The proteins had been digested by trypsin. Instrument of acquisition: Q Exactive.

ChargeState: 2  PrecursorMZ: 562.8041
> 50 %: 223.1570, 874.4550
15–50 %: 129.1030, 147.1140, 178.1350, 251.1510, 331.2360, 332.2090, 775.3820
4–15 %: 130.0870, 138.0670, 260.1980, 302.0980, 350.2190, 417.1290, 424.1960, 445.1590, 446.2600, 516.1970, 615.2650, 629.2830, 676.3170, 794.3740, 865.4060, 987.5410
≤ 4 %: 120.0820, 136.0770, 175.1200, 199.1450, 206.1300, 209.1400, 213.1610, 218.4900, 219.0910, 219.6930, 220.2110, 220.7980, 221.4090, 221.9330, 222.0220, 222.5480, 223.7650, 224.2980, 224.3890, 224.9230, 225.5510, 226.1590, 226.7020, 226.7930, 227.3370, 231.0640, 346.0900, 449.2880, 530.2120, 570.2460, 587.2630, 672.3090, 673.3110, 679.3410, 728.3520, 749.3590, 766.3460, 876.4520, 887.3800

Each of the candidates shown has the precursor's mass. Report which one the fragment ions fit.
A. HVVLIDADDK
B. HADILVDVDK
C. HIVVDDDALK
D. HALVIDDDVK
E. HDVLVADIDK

Answer C: HIVVDDDALK.

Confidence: 0.99
Peak identities: 129.1030 = y1-H2O, 130.0870 = y1-NH3, 147.1140 = y1, 199.1450 = VV internal, 213.1610 = IV internal, 223.1570 = a2, 231.0640 = DD internal, 251.1510 = b2, 260.1980 = y2, 302.0980 = DDA internal, 331.2360 = y3, 332.2090 = b3-H2O, 346.0900 = DDD internal, 350.2190 = b3, 417.1290 = DDDA internal, 424.1960 = b8-H2O++, 445.1590 = VDDD internal, 446.2600 = y4, 449.2880 = b4, 676.3170 = y6, 679.3410 = b6, 775.3820 = y7, 794.3740 = b7, 865.4060 = b8, 874.4550 = y8, 987.5410 = y9